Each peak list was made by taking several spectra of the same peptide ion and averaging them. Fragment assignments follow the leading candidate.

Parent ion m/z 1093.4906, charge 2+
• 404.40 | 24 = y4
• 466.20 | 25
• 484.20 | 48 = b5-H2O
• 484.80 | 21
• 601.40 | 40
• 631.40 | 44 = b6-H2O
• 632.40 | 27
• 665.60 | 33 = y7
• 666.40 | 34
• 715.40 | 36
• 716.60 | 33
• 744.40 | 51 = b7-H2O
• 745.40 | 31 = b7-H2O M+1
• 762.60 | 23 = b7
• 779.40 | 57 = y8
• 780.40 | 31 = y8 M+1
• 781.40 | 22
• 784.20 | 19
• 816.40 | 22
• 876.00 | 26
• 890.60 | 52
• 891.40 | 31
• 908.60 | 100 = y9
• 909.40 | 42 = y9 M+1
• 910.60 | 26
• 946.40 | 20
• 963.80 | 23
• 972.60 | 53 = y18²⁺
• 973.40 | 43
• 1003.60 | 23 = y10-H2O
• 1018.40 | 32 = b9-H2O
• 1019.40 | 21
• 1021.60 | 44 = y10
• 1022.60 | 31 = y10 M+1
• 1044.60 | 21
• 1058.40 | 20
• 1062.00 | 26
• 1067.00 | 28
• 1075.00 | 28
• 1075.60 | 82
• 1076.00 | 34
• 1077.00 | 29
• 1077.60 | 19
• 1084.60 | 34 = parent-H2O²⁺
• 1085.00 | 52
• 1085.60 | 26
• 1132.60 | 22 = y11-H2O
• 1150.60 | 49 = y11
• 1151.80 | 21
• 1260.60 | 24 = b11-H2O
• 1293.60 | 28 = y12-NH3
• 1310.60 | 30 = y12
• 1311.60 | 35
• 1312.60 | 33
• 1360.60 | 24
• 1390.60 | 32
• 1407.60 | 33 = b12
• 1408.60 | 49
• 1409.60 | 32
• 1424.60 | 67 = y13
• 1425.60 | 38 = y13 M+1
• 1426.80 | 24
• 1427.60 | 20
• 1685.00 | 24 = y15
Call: EIGSDFLNC[+57.0215]EIENGGM[+15.9949]LGSK (confidence 0.99)
Modified residues: carbamidomethylation on C9 and oxidation on M16 | Order taken from the database: E1-I2, G3-D5, F6-L7, G14-M16, L17-K20

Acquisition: The biological material was derived from Danio rerio. Fragmentation used: CID. Fragment m/z values are accurate only to about 0.5.